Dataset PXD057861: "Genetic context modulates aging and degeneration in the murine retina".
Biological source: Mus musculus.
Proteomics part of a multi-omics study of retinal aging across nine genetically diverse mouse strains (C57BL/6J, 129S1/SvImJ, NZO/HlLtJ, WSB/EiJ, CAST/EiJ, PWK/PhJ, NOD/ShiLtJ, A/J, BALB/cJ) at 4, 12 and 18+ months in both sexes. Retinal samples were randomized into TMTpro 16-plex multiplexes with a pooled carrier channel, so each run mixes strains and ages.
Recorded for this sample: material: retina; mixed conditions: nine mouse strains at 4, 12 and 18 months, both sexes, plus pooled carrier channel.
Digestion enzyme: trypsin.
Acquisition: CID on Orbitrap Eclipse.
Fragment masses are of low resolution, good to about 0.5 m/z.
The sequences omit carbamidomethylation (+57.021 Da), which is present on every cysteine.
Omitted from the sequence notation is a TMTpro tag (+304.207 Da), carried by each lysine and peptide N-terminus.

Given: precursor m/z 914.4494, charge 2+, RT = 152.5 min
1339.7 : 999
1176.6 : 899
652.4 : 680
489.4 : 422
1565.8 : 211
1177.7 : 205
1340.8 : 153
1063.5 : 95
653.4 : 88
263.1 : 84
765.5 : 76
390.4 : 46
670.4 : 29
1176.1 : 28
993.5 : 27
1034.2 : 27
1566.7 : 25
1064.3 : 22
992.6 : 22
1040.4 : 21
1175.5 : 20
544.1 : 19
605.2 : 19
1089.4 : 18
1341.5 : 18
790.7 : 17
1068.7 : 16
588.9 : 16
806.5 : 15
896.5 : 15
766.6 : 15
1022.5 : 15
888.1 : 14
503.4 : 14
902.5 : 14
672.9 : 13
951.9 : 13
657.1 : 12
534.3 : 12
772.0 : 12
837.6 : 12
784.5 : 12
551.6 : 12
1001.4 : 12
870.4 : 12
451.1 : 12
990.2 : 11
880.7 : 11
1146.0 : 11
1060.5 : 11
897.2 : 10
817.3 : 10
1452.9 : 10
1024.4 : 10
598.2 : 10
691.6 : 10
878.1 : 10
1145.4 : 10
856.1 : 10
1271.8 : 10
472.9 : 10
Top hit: AWEDWAIYPEPF (confident, 99%)
Chemical formula: C84[13C]7H119N15[15N]2O23 | Calculated monoisotopic mass: 1826.8840 Da | Precursor mass error: +0.1 ppm | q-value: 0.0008 | Protein: U2 snRNP-associated SURP motif-containing protein (U2surp, Q6NV83) | Location: 656-667 | Neutral mass: 1826.884 Da | Order not fixed by the main ion series: A1-W5, P9-E10, P11-F12
Matched peaks: 263.1 = y2 | 489.4 = y4 | 652.4 = y5 | 765.5 = y6 | 992.6 = b5 | 1063.5 = b6 | 1176.6 = b7 | 1339.7 = b8 | 1565.8 = b10 | 653.4 = y5 M+1 | 766.6 = y6 M+1 | 1064.3 = b6 M+1 | 1177.7 = b7 M+1 | 1340.8 = b8 M+1 | 1566.7 = b10 M+1